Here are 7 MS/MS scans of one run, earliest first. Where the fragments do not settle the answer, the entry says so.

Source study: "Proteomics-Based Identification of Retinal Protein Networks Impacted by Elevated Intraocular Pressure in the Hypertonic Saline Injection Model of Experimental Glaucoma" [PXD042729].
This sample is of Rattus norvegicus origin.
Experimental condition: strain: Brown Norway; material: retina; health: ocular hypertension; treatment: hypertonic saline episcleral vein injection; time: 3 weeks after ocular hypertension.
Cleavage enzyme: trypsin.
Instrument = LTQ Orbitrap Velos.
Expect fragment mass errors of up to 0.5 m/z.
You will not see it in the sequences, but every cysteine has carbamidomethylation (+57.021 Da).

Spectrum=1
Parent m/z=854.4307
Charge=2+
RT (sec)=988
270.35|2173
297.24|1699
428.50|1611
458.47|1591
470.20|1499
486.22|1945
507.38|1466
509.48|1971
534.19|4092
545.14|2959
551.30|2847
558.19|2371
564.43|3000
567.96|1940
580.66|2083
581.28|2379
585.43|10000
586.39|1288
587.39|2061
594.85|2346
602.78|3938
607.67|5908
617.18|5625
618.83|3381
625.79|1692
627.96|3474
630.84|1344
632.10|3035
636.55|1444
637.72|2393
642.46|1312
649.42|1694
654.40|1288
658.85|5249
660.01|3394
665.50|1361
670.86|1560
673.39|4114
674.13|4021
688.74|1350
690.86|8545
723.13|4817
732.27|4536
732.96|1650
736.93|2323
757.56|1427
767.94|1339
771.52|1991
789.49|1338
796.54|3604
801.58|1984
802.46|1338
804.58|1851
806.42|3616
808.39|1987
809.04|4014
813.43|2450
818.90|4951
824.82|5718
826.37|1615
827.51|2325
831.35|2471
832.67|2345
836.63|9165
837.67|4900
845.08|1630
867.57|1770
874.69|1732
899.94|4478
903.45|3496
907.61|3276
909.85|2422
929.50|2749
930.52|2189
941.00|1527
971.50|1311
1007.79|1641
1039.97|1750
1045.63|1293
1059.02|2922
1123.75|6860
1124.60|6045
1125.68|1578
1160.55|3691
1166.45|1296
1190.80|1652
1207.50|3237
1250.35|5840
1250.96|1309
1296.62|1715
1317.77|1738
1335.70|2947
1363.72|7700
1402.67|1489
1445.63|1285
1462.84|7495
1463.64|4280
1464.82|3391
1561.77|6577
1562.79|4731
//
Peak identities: 458.47 is y4, 806.42 is y7 +STC, 907.61 is y8 +T, 1123.75 is y10 +SE, 270.35 is b2 +IR, 470.20 is b4 +AE, 585.43 is b5 +D, 801.58 is b7 +SE, 1363.72 is b12, 1462.84 is b13 +V, 1561.77 is b14 +V, 654.40 is b6-H2O, 971.50 is b9-H2O, 586.39 is b5 iso1, 1124.60 is y10 iso1, 1562.79 is b14 iso1
Best candidate: IRAEDSETSTCIVVK
Reliability: secure
Close rivals: -
Molecular formula: C70H122N20O27S
Calculated mass: 1706.8509 Da
Explained intensity: 22%
Taxon: Rattus norvegicus

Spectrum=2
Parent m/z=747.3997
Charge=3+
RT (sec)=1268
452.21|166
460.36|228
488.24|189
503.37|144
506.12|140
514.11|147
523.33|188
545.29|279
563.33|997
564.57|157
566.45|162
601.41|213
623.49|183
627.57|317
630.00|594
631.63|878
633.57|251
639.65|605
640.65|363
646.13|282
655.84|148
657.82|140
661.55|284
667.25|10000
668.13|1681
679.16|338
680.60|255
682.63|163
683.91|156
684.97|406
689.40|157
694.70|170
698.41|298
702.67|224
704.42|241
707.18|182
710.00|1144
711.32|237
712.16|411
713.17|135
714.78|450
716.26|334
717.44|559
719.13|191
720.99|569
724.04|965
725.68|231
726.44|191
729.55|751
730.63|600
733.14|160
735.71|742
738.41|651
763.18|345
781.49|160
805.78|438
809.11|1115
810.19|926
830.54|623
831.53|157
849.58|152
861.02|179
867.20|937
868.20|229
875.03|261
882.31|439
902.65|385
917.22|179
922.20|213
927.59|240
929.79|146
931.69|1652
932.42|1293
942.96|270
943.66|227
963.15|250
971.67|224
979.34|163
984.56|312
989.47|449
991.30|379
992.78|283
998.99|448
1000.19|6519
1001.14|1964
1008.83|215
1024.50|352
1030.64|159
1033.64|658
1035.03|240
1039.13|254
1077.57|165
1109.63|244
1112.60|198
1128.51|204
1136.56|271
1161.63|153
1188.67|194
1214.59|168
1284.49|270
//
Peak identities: 460.36 is y4, 717.44 is y6 +KE, 830.54 is y7 +I, 943.66 is y8 +I, 867.20 is y16++, 931.69 is y17++ +E, 1000.19 is y18++ +H, 667.25 is y18+++, 710.00 is y19+++ +K, 1109.63 is b10, 1033.64 is b19++, 831.53 is y7 iso1
Best candidate: IKHEDTNLASSTIIKEGIDR
Reliability: secure
Close rivals: -
Molecular formula: C95H162N28O34
Calculated mass: 2239.1808 Da
Explained intensity: 42%

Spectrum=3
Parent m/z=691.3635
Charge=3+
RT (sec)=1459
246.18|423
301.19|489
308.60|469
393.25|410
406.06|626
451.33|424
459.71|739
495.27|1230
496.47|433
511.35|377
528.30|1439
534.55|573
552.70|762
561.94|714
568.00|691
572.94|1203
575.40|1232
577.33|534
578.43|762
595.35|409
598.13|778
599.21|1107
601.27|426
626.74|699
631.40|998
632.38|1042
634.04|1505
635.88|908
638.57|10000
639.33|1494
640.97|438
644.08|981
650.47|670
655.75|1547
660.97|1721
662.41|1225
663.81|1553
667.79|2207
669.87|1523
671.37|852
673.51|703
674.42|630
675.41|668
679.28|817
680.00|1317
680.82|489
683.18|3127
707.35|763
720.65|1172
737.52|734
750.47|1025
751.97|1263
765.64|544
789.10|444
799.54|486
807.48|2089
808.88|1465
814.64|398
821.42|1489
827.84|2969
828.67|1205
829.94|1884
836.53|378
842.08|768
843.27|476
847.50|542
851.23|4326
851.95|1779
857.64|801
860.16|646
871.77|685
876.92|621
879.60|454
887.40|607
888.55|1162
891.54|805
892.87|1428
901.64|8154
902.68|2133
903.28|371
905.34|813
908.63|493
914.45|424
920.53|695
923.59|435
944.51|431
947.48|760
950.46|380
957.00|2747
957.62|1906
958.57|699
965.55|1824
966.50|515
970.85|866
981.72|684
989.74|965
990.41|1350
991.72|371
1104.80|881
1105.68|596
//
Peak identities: 393.25 is y3 +AFR, 650.47 is y5 +EK, 807.48 is y13++, 851.23 is y14++ +S, 901.64 is y15++ +T, 965.55 is y16++ +Q, 667.79 is y17+++ +A, 944.51 is b9, 632.38 is y5-H2O
Best candidate: AAQTSDLEKIHLDEKAFR
Reliability: secure
Close rivals: -
Molecular formula: C90H146N26O30
Calculated mass: 2071.0698 Da
Explained intensity: 18%
Taxon: Rattus norvegicus

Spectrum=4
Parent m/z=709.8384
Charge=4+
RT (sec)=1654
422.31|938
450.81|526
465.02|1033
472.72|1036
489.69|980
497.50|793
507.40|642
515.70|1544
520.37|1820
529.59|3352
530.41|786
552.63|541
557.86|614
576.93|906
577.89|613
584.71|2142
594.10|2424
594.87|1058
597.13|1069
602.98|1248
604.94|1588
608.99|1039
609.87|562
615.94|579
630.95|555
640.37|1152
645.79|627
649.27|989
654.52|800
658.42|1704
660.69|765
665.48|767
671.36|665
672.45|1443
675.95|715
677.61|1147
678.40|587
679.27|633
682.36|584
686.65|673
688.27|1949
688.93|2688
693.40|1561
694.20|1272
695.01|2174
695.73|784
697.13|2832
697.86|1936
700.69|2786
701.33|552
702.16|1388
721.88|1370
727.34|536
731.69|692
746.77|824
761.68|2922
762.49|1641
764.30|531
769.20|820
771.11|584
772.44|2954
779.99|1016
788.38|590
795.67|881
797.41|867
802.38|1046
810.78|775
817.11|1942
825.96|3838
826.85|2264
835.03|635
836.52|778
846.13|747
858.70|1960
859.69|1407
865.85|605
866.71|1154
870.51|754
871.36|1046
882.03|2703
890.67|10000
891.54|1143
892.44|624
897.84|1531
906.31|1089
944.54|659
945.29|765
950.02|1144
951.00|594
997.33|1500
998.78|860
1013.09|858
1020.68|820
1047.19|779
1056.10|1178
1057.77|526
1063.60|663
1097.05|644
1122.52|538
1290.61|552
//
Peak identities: 608.99 is y10++, 761.68 is y13++ +GTM(ox), 825.96 is y14++ +E, 890.67 is y15++ +E, 997.33 is y17++ +TI, 422.31 is b7++, 944.54 is b8 +T, 472.72 is b8++, 658.42 is b11++ +IEE, 1097.05 is b19++, 640.37 is b5-NH3, 529.59 is y4 or b9++, 594.10 is y15+++ or b10++
Best candidate: KLM(ox)HMADTIEEGTM(ox)PKEMSDIIQR
Reliability: uncertain
Close rivals: KLMHM(ox)ADTIEEGTM(ox)PKEMSDIIQR [uncertain]; KLM(ox)HMADTIEEGTMPKEM(ox)SDIIQR [outside chance]; KLMHM(ox)ADTIEEGTMPKEM(ox)SDIIQR [outside chance]
The fragments leave the site open.

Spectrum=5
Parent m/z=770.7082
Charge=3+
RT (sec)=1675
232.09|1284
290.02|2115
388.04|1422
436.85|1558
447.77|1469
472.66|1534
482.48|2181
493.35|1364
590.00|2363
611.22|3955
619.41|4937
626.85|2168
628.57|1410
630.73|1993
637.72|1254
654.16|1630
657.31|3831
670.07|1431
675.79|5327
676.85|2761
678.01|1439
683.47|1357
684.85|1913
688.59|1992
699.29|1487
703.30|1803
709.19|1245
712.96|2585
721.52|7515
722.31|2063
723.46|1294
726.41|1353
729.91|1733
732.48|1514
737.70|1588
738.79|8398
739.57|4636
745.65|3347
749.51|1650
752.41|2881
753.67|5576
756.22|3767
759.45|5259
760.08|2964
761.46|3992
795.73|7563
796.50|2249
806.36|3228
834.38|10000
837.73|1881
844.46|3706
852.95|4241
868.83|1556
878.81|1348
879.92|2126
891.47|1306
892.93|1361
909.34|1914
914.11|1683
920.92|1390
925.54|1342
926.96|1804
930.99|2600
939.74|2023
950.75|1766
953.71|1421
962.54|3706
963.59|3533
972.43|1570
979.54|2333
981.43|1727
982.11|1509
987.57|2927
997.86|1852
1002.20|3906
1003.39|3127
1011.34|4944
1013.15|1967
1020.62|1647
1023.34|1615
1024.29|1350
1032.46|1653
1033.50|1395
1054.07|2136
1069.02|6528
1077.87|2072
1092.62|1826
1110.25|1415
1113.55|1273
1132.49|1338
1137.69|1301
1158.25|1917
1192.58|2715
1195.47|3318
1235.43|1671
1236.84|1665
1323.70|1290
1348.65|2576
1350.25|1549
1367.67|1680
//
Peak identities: 290.02 is y2 +DR, 721.52 is y6, 834.38 is y7 +I, 962.54 is y8 +K, 1132.49 is y10 +GL, 749.51 is y13++ +MFS, 806.36 is y14++ +N, 1013.15 is y18++, 675.79 is y18+++, 1077.87 is y19++ +E, 699.29 is b7, 590.00 is b11++, 1348.65 is b13 +GL, 738.79 is b14++ +K, 795.73 is b15++ +I, 1011.34 is b19++, 703.30 is y6-H2O, 1002.20 is b19-H2O++
Best candidate: GVEAARDNMFSGLKINSTEDR
Reliability: secure
Close rivals: -
Molecular formula: C95H156N30O35S
Calculated mass: 2309.1070 Da
Explained intensity: 28%
Taxon: Rattus norvegicus

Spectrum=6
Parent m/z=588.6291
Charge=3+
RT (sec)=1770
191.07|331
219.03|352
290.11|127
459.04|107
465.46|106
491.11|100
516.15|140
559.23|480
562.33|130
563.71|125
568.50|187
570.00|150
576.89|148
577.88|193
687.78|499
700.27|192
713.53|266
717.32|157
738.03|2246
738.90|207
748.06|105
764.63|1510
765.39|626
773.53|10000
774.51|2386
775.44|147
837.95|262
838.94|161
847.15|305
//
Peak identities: 687.78 is y12++, 738.03 is y13++ +T, 773.53 is y14++ +A, 847.15 is y15++ +F, 219.03 is b2 +AF, 764.63 is y14-H2O++, 837.95 is y15-H2O++, 191.07 is a2
Best candidate: AFATDITDAEEDKIPK
Reliability: probable
Close rivals: -
Molecular formula: C77H122N18O29
Calculated mass: 1762.8625 Da
Explained intensity: 71%
Taxon: Rattus norvegicus

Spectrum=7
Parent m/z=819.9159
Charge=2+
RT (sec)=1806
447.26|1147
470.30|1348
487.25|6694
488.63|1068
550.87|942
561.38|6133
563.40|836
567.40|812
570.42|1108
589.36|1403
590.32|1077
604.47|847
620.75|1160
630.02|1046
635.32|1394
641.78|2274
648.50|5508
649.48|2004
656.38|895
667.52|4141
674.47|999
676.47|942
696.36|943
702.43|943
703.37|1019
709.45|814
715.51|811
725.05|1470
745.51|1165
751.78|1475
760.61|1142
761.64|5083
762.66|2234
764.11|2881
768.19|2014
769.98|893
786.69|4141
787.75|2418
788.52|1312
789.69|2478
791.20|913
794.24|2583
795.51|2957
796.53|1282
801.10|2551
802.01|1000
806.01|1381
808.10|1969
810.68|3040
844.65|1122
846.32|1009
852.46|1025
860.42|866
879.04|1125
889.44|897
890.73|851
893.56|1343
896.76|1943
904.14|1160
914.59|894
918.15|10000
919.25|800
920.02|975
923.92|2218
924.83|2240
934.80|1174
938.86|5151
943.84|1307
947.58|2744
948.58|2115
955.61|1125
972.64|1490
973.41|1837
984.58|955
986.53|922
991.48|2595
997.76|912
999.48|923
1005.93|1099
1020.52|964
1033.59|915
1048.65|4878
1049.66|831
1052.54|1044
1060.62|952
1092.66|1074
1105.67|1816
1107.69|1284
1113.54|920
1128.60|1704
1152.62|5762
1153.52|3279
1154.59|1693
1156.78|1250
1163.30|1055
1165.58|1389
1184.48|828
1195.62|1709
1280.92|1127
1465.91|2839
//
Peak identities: 561.38 is y5, 648.50 is y6 +S, 761.64 is y7 +I, 947.58 is y9 +GE, 1048.65 is y10 +T, 1195.62 is y11 +F, 769.98 is y15++, 674.47 is b7-NH3, 1060.62 is b11-NH3, 810.68 is parent-H2O++, 649.48 is y6 iso1, 762.66 is y7 iso1, 948.58 is y9 iso1, 1049.66 is y10 iso1
Best candidate: VTNGAFTGEISPGM(ox)IK as its M+1 isotope
Reliability: favoured
Close rivals: (pyro)-QLNGRDQELDQALR [outside chance]
More than one sequence is compatible with the scan.